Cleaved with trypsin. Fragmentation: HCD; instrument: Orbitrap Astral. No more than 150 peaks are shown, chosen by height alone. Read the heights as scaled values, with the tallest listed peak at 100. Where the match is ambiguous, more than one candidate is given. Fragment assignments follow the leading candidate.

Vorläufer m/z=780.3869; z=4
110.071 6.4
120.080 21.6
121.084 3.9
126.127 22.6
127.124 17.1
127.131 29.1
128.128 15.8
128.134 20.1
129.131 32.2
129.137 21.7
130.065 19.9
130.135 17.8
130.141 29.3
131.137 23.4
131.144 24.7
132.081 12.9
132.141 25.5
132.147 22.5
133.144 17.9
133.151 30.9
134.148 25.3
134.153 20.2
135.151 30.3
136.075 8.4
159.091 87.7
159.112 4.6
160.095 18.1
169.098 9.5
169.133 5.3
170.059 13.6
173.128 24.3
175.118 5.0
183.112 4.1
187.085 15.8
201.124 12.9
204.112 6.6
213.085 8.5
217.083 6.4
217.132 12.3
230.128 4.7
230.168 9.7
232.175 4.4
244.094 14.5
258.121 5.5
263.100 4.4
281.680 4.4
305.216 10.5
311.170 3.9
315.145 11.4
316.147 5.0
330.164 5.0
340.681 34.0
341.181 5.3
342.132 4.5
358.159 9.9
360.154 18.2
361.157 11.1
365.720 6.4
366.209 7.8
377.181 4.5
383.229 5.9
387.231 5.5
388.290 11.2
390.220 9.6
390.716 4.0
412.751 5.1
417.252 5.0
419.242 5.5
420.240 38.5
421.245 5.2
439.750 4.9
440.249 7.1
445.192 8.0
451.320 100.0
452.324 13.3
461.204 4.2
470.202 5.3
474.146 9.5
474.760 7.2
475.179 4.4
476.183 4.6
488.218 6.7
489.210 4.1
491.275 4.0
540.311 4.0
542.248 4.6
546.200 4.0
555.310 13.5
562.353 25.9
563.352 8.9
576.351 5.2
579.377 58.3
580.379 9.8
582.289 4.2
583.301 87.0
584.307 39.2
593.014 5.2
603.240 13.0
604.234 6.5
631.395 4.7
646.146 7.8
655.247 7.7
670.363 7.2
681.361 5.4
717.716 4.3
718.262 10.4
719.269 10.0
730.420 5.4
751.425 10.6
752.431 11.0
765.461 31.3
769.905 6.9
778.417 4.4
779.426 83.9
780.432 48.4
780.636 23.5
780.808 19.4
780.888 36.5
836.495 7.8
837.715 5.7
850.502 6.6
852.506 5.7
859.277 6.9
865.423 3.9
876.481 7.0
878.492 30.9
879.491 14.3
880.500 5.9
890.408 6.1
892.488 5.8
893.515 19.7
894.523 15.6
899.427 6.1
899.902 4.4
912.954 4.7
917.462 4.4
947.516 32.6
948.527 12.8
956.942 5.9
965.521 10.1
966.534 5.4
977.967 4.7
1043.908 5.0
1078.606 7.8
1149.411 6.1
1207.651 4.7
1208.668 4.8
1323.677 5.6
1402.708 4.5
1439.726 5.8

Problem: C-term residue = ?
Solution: K (lysine).

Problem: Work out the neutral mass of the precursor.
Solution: Evaluating 4 × (m/z − 1.00728) gives 3117.518 Da.

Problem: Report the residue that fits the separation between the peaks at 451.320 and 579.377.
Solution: Gap 128.057: glutamine (Q), residue mass 128.059.

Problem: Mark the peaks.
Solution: 120.080 is F immonium | 121.084 is F immonium M+1 | 126.127 is reporter | 127.124 is reporter | 127.131 is reporter | 128.128 is reporter | 128.134 is reporter | 129.131 is reporter | 129.137 is reporter | 130.135 is reporter | 130.141 is reporter | 131.137 is reporter | 131.144 is reporter | 132.141 is reporter | 132.147 is reporter | 133.144 is reporter | 133.151 is reporter | 134.148 is reporter | 134.153 is reporter | 135.151 is reporter | 136.075 is Y immonium | 159.091 is W immonium | 160.095 is W immonium M+1 | 173.128 is internal SI-CO | 183.112 is internal SI-H2O | 201.124 is internal SI | 213.085 is internal DP | 230.128 is internal AW-CO | 244.094 is internal DQ | 258.121 is internal AW | 263.100 is internal FD | 281.680 is y2-NH3 2+ | 305.216 is tag ion | 315.145 is internal WQ | 316.147 is internal WQ M+1 | 330.164 is internal SIE | 342.132 is internal EDP | 358.159 is internal IED | 360.154 is internal DPF | 383.229 is y3 2+ | 420.240 is b1 | 421.245 is b1 M+1 | 445.192 is internal SIED | 451.320 is y1 | 452.324 is y1 M+1 | 474.146 is internal DQDD | 475.179 is internal DPFD | 555.310 is a2 | 562.353 is y2-NH3 | 563.352 is y2-NH3 M+1 | 579.377 is y2 | 580.379 is y2 M+1 | 583.301 is b2 | 584.307 is b2 M+1 | 603.240 is internal PFDQD | 718.262 is internal PFDQDD | 765.461 is y3 | 836.495 is y4 | 850.502 is a5 | 876.481 is y5-NH3 | 878.492 is b5 | 879.491 is b5 M+1 | 880.500 is b5 M+2 | 890.408 is y12-NH3 2+ | 893.515 is y5 | 894.523 is y5 M+1 | 947.516 is b6-H2O | 948.527 is b6-H2O M+1 | 965.521 is b6 | 1078.606 is b7 | 1207.651 is b8

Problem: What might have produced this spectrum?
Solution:
- (tmtpro)-DYPVVSIEDPFDQDDWGAWQK(tmtpro) (99%)

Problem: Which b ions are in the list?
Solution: b1, b2, b5, b6, b7 and b8.